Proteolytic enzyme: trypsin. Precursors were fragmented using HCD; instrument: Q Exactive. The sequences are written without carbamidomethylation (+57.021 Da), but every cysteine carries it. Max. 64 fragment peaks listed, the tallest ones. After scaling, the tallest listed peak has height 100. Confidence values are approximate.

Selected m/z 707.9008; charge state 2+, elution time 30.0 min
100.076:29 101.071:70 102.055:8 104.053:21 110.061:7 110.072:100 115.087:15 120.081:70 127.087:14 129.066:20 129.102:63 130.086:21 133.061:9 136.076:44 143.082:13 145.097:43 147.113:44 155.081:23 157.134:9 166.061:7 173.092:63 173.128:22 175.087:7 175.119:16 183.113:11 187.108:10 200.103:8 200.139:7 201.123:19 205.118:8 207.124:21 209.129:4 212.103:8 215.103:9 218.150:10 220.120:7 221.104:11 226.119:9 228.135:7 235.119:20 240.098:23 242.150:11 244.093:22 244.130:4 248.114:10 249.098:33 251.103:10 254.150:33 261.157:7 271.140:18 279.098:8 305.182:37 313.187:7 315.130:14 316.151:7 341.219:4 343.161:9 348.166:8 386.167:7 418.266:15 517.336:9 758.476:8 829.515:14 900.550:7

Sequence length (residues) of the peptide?
The peptide is 14 residues long.

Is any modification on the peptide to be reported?
No, none.

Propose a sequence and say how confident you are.
ATVDQAALQVLSAK
Reliability: 99%

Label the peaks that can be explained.
147.11 = y1, 218.15 = y2, 305.18 = y3, 418.27 = y4, 517.34 = y5, 758.48 = y7, 829.52 = y8, 900.55 = y9, 173.09 = b2, 129.10 = y1-H2O, 130.09 = y1-NH3, 200.14 = y2-H2O, 201.12 = y2-NH3, 155.08 = b2-H2O, 254.15 = b3-H2O, 145.10 = a2, 271.14 = internal QAA, 313.19 = internal ALQ, 315.13 = internal DQA, 316.15 = internal TVD, 341.22 = internal LQV, 343.16 = internal VDQ, 386.17 = internal DQAA, 101.07 = imm. Q

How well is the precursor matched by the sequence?
Theoretical m/z = 707.8986, thus error = +3.0 ppm.

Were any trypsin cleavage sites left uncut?
Zero missed sites.